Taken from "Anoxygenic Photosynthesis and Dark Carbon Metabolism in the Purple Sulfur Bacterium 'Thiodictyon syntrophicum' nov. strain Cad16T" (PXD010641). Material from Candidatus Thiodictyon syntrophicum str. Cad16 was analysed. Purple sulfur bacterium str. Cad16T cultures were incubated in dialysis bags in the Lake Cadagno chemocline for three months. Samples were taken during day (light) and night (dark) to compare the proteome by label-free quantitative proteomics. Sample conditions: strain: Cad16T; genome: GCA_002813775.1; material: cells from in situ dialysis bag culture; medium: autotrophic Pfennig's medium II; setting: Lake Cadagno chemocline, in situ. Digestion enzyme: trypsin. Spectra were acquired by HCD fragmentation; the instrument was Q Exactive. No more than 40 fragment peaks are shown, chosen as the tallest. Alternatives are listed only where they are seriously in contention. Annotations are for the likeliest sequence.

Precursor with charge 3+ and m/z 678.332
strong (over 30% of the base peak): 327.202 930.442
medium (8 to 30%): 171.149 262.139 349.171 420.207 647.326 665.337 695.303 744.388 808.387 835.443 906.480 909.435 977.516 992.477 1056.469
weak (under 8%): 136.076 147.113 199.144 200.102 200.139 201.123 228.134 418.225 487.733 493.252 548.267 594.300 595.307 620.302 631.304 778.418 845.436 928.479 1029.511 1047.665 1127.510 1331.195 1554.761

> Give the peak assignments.
147.113 y1 +K, 262.139 y2 +D, 349.171 y3 +S, 420.207 y4 +A, 548.267 y5 +Q, 695.303 y6 +M[+15.9949], 808.387 y7 +L, 909.435 y8 +T, 1056.469 y9 +M[+15.9949], 1127.510 y10 +A, 493.252 b5, 594.300 b6 +T, 665.337 b7 +A, 778.418 b8 +L, 835.443 b9 +G, 418.225 b9²⁺, 906.480 b10 +A, 977.516 b11 +A, 631.304 y6-CH4SO, 744.388 y7-CH4SO, 845.436 y8-CH4SO, 992.477 y9-CH4SO, 647.326 b7-H2O, 200.102 QA internal

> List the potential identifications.
NAHGLTALGAAM[+15.9949]TLM[+15.9949]QASDK
Estimated confidence: 99%

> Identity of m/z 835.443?
It is b9 at m/z 835.443: the first 9 residues (NAHGLTALG), charge 1+.